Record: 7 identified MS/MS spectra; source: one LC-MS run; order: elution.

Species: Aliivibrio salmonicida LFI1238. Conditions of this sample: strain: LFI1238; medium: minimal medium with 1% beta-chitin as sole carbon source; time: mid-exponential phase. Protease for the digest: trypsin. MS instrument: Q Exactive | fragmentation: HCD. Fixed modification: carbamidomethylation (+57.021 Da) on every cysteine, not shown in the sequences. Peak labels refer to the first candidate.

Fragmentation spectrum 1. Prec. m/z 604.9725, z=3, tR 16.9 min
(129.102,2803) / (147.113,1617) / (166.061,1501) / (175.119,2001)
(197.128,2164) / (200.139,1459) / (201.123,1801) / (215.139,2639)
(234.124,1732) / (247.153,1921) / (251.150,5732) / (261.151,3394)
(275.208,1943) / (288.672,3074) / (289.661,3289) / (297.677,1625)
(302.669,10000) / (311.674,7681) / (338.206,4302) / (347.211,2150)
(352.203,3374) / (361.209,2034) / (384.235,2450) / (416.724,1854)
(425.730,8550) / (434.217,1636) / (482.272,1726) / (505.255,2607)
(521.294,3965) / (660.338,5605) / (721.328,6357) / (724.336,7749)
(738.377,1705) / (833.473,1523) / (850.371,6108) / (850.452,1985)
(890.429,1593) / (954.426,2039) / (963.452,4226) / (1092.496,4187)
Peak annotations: 175.119 (y1), 434.217 (y3), 505.255 (y4), 721.328 (y6), 850.371 (y7), 963.452 (y8), 1092.496 (y9), 384.235 (b3), 521.294 (b4), 261.151 (b4 2+), 311.674 (b5 2+), 361.209 (b6 2+), 850.452 (b7), 425.730 (b7 2+), 482.272 (b8 2+), 302.669 (b5-H2O 2+), 352.203 (b6-H2O 2+), 416.724 (b7-H2O 2+), 201.123 (int(TV))
Assignment: RINHTVELEDTACVR (confidence 99%)
Intensity explained: 57%

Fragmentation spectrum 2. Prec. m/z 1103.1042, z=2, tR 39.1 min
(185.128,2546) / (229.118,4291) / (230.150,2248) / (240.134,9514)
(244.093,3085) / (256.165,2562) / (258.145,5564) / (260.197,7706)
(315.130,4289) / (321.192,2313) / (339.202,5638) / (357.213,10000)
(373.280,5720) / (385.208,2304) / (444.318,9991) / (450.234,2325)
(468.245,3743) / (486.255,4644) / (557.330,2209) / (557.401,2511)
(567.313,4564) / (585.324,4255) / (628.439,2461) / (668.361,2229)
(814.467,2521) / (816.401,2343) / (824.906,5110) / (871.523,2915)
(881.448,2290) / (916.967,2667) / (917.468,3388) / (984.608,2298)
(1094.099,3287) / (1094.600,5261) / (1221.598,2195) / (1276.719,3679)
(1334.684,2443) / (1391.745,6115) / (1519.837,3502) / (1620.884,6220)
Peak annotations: 260.197 (y2), 373.280 (y3), 444.318 (y4), 557.401 (y5), 628.439 (y6), 871.523 (y8), 984.608 (y9), 557.330 (y10 2+), 1276.719 (y11), 1391.745 (y12), 1519.837 (y13), 1620.884 (y14), 258.145 (b2), 357.213 (b3), 486.255 (b4), 585.324 (b5), 814.467 (b7), 1221.598 (b10), 1334.684 (b11), 824.906 (b14 2+), 881.448 (b15 2+), 916.967 (b16 2+), 240.134 (b2-H2O), 339.202 (b3-H2O), 468.245 (b4-H2O), 567.313 (b5-H2O), 668.361 (b6-H2O), 816.401 (b14-NH3 2+), 230.150 (a2), 1094.099 (precursor-H2O 2+), 185.128 (int(AI)), 229.118 (int(VE)), 244.093 (int(NE)), 256.165 (int(AIA)), 315.130 (int(NEA)), 385.208 (int(EAIA)), 917.468 (b16 2+ isotope), 1094.600 (precursor-H2O 2+ isotope)
Assignment: EKVEVTKDYEINEAIALLK (confidence 99%)
Intensity explained: 97%

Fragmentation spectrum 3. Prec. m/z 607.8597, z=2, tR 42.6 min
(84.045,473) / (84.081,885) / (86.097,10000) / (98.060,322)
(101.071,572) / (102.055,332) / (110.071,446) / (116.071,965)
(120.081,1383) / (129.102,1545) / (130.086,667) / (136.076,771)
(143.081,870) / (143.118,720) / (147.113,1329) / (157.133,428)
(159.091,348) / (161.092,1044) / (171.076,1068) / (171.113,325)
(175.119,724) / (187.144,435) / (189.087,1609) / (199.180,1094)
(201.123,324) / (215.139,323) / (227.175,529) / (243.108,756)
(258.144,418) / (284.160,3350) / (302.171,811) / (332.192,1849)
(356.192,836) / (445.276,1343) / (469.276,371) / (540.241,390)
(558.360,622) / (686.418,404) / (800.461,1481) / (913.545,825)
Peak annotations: 147.113 (y1), 332.192 (y3), 445.276 (y4), 558.360 (y5), 686.418 (y6), 800.461 (y7), 913.545 (y8), 189.087 (b2), 302.171 (b3), 129.102 (y1-H2O), 130.086 (y1-NH3), 258.144 (y2-NH3), 171.076 (b2-H2O), 284.160 (b3-H2O), 161.092 (a2), 143.118 (int(LG-CO)), 171.113 (int(LG)), 187.144 (int(TL-CO)), 199.180 (int(LL-CO)), 215.139 (int(TL)), 227.175 (int(LL)), 243.108 (int(NQ)), 356.192 (int(LNQ)), 469.276 (int(LLNQ)), 84.045 (Q-NH3 immonium), 84.081 (K-NH3 immonium), 86.097 (L/I immonium), 101.071 (Q immonium)
Assignment: STLLNQILGQK (confidence 99%)
Intensity explained: 83%

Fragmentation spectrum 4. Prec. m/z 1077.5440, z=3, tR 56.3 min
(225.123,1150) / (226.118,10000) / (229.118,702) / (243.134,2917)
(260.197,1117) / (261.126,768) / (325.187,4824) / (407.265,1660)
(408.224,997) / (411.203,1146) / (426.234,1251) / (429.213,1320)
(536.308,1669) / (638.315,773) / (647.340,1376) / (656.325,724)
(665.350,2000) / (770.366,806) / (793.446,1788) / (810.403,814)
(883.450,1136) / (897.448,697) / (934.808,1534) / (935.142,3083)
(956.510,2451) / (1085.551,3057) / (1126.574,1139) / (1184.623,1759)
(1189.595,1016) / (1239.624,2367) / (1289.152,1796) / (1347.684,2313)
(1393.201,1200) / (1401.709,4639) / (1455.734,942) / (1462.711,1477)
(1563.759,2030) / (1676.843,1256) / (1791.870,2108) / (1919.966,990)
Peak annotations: 260.197 (y2), 407.265 (y3), 536.308 (y4), 665.350 (y5), 793.446 (y6), 956.510 (y7), 1085.551 (y8), 1184.623 (y9), 1347.684 (y10), 1462.711 (y11), 1563.759 (y12), 1676.843 (y13), 1791.870 (y14), 1919.966 (y15), 1239.624 (y20 2+), 1289.152 (y21 2+), 1401.709 (y23 2+), 934.808 (y23 3+), 243.134 (b2), 429.213 (b3), 647.340 (y5-H2O), 1393.201 (y23-NH3 2+), 225.123 (b2-H2O), 411.203 (b3-H2O), 226.118 (int(PQ)), 229.118 (int(DL)), 325.187 (int(PQV)), 426.234 (int(PQVT)), 656.325 (int(PQVTTE)), 935.142 (y23 3+ isotope)
Assignment: ELWPQVTTENLKDLTDYVEYKEEFLK (confidence 99%)
Intensity explained: 88%

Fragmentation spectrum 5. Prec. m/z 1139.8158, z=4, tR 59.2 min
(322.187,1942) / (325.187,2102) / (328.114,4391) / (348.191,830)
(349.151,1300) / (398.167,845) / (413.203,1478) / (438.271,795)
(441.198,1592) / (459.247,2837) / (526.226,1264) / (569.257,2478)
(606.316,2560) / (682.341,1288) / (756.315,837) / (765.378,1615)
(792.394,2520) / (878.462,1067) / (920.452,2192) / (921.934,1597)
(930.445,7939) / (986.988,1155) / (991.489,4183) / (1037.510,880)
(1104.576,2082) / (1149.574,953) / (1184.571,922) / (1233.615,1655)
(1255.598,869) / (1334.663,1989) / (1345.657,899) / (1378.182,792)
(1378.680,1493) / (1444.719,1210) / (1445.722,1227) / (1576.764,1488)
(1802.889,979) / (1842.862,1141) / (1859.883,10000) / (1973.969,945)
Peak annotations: 322.187 (y2), 459.247 (y3), 606.316 (y4), 792.394 (y5), 920.452 (y6), 991.489 (y7), 1104.576 (y8), 1233.615 (y9), 1334.663 (y10), 1576.764 (y12), 1859.883 (y15), 930.445 (y15 2+), 986.988 (y16 2+), 1037.510 (y17 2+), 1378.182 (y23 2+), 348.191 (b3), 1345.657 (b12), 1444.719 (b13), 1842.862 (y15-NH3), 921.934 (y15-NH3 2+), 1149.574 (y19-NH3 2+), 328.114 (int(PDD)), 349.151 (int(FSN)), 398.167 (int(PADN)), 441.198 (int(PDDI)), 526.226 (int(PADNQ)), 569.257 (int(PDDIQ)), 682.341 (int(PDDIQL)), 1378.680 (y23 2+ isotope), 1445.722 (b13 isotope)
Assignment: IFSNFESGNIHVVAANTPDDIQLTIPADNQTEIAQWFHFR (confidence 90%)
Intensity explained: 85%

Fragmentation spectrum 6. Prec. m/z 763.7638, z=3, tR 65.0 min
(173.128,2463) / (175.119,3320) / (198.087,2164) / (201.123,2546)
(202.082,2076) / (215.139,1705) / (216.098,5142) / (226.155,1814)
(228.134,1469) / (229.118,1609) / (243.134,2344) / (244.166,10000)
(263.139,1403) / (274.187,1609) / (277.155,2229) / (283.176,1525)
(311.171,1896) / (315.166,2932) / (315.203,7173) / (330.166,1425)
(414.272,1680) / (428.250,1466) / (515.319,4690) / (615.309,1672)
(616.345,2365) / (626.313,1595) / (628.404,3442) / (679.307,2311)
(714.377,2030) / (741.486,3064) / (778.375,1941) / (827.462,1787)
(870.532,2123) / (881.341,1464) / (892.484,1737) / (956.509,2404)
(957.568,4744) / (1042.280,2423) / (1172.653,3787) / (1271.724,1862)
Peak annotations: 244.166 (y2), 315.203 (y3), 414.272 (y4), 515.319 (y5), 628.404 (y6), 741.486 (y7), 870.532 (y8), 957.568 (y9), 1172.653 (y11), 1271.724 (y12), 216.098 (b3), 226.155 (y2-H2O), 198.087 (b3-H2O), 311.171 (b4-H2O), 626.313 (b7-NH3), 173.128 (int(SI-CO)), 201.123 (int(SI)), 202.082 (int(SN)), 215.139 (int(IT)), 228.134 (int(NI)), 243.134 (int(EL)), 263.139 (int(YV)), 277.155 (int(LY)), 315.166 (int(ISN)), 330.166 (int(SEL)), 428.250 (int(ISNI))
Assignment: GASISNILYVVSQSELITVAPK (confidence 99%)
Intensity explained: 73%

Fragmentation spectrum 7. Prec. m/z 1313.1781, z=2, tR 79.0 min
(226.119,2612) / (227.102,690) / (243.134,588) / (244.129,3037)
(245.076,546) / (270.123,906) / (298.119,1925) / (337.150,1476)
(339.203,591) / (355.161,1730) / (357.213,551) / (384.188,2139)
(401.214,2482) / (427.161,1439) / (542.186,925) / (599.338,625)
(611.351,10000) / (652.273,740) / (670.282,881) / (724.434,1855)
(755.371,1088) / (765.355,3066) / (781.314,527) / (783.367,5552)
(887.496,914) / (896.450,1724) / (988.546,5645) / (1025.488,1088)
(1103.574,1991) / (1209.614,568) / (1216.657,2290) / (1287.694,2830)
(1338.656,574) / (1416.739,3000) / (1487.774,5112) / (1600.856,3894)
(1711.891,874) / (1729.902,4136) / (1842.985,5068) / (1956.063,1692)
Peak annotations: 401.214 (y3), 611.351 (y5), 724.434 (y6), 887.496 (y7), 988.546 (y8), 1103.574 (y9), 1216.657 (y10), 1287.694 (y11), 1416.739 (y12), 1487.774 (y13), 1600.856 (y14), 1729.902 (y15), 1842.985 (y16), 1956.063 (y17), 298.119 (b2), 427.161 (b3), 542.186 (b4), 670.282 (b5), 783.367 (b6), 896.450 (b7), 1025.488 (b8), 1209.614 (b10), 1338.656 (b11), 384.188 (y3-NH3), 1711.891 (y15-H2O), 652.273 (b5-H2O), 765.355 (b6-H2O), 270.123 (a2), 755.371 (a6), 227.102 (int(PE)), 243.134 (int(IE)), 244.129 (int(DK)), 245.076 (int(ED)), 357.213 (int(DKI))
Assignment: (pyro)-QWEDKIIELAEALDTYIPLPER (confidence 99%)
Intensity explained: 91%